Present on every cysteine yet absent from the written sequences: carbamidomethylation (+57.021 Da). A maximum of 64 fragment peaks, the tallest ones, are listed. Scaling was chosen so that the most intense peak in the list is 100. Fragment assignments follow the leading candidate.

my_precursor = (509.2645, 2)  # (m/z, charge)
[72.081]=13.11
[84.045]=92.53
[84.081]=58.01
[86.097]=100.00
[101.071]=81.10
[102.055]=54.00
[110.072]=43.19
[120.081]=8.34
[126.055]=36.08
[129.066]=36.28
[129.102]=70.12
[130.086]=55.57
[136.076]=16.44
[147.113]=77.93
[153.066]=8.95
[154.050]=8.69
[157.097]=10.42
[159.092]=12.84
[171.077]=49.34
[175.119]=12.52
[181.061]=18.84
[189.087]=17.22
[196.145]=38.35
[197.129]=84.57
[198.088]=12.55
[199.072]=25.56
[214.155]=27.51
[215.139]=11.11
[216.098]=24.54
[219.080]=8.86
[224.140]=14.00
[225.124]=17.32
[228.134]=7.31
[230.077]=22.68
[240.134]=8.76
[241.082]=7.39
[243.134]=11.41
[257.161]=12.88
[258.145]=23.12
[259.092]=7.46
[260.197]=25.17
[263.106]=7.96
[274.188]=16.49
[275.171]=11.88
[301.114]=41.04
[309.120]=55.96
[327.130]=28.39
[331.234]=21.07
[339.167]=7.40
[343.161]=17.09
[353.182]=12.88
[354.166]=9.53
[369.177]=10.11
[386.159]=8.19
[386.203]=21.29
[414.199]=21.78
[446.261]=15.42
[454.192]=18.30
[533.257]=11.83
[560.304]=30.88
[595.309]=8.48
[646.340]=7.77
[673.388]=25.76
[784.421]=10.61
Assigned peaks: 147.113 (y1 +K); 260.197 (y2 +I); 331.234 (y3 +A); 446.261 (y4 +D); 560.304 (y5 +N); 673.388 (y6 +L); 129.102 (y1-H2O); 130.086 (y1-NH3); 784.421 (y7-NH3); 199.072 (b2-H2O); 327.130 (b3-H2O); 102.055 (a1); 189.087 (a2); 301.114 (internal NDA); 343.161 (internal LND); 414.199 (internal LNDA); 84.045 (Imm-E-H2O); 84.081 (Imm-K-NH3); 86.097 (Imm-L/I); 101.071 (Imm-Q)
Match: ESQLNDAIK
Reliability: 0.99
Elemental formula: C42H72N12O17
Calculated mass: 1016.5138 Da
Explained intensity: 51%

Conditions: Sampled organism(s): Staphylococcus aureus. Cells were lysed with lysostaphin and deoxycholate, reduced with TCEP, alkylated with chloroacetamide, precipitated with chloroform-methanol, digested with trypsin and desalted on C18. Analysis was by nanoLC reversed-phase C18 on a Q Exactive HF-X with nano-ESI. Experimental condition: strain: SA191REV (sequence type 239); material: cells; medium: LB. The digest was prepared with trypsin.